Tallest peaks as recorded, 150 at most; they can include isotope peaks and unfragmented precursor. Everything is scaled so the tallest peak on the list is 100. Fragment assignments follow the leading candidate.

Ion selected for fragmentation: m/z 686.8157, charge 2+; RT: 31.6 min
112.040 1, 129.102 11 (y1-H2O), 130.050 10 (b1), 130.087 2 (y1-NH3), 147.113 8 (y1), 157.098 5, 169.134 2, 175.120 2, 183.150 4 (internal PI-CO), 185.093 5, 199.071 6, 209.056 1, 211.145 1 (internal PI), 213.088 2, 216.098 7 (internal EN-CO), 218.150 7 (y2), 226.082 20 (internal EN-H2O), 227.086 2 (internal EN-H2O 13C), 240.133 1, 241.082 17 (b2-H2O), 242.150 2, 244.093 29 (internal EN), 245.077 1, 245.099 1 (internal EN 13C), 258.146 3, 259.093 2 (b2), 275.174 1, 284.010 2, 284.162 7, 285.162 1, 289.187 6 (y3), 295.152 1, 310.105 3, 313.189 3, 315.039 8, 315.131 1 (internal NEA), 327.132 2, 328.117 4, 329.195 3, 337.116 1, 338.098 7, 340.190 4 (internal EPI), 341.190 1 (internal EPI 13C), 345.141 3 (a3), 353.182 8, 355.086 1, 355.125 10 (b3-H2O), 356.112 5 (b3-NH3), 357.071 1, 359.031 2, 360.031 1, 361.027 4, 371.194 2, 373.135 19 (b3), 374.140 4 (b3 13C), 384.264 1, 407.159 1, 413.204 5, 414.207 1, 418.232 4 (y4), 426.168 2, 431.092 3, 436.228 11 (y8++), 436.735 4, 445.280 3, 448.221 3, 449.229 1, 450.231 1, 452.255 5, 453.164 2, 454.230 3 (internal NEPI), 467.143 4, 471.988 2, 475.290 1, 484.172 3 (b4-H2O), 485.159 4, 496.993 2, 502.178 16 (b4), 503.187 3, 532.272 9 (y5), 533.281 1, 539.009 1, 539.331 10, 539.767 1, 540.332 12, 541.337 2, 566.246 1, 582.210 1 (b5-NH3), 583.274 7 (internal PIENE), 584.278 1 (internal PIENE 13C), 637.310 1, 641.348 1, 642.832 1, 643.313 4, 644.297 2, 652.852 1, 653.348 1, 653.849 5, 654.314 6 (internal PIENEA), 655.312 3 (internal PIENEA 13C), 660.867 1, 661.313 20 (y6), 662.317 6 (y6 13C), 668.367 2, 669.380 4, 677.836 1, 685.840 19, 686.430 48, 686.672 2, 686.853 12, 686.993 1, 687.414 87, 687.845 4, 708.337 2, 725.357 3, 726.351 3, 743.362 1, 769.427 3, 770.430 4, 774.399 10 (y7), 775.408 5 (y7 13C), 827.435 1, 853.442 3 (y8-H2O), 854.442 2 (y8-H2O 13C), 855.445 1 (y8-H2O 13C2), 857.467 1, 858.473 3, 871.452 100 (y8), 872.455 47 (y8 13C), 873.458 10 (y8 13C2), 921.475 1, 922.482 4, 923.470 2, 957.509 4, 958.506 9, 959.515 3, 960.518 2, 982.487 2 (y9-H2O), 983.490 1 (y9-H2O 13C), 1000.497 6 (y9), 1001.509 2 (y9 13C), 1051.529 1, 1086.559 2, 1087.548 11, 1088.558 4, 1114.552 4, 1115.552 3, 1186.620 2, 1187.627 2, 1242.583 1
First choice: (+42.01)-SENEPIENEAAK [99%]
Chemical formula: C56H89N15O25 | Mass error: +1.1 ppm | Intensity explained: 50% | Protein: Succinate--CoA ligase [GDP-forming] subunit beta, mitochondrial (SUCLG2, Q96I99) | Residues: 280-291 | Species: Homo sapiens | Residues whose order the peaks leave open: none

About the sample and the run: Sample: Homo sapiens. Peptides were generated by digestion with trypsin. Acquired with HCD fragmentation.